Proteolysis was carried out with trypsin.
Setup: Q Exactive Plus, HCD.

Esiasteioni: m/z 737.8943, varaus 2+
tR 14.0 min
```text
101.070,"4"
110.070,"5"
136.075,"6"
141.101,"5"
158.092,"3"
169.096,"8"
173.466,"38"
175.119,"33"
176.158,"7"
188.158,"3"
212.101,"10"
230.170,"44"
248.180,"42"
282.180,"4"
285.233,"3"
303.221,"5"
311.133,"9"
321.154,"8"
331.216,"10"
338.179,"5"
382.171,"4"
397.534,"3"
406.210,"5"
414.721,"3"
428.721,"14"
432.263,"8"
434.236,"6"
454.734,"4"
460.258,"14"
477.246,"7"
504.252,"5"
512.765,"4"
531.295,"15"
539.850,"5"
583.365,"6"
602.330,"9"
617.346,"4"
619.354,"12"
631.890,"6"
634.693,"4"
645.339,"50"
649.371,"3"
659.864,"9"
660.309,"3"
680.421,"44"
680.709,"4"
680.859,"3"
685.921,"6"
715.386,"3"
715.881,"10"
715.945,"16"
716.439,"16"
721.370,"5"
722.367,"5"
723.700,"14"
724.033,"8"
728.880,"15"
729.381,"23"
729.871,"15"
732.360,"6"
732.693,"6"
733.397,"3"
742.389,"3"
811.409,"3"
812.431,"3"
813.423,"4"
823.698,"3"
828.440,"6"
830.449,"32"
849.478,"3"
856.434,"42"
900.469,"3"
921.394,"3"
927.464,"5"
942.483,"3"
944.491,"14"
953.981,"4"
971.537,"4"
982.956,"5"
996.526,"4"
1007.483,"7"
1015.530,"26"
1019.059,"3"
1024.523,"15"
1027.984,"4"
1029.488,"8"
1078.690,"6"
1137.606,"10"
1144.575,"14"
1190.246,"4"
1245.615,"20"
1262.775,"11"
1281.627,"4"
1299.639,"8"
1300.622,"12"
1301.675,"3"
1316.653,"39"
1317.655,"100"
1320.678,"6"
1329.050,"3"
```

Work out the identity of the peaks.
645.339,b(4)
230.170,intact tag
856.434,b(6)
175.119,y(1)
830.449,y(7)
1015.530,y(9)
729.381,parent-NH3++
531.295,b(3)
1024.523,b(8)
1144.575,y(10)
460.258,b(2)
944.491,y(8)
619.354,y(5)
1137.606,b(9)
331.216,b(1)
602.330,y(5)-NH3
432.263,a(2)
321.154,y(2)-NH3
828.440,a(6)
434.236,y(3)-NH3
136.075,imm Y
927.464,y(8)-NH3
338.179,y(2)
303.221,a(1)
996.526,a(8)
813.423,y(7)-NH3
617.346,a(4)
282.180,internal PAL
158.092,y(1)-NH3
733.397,y(6)
742.389,b(5)

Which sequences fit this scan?
  [TMT6plex]-TEANPNPALYR (prob. 0.99)

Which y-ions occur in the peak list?
y1, y2, y5, y6, y7, y8, y9 and y10.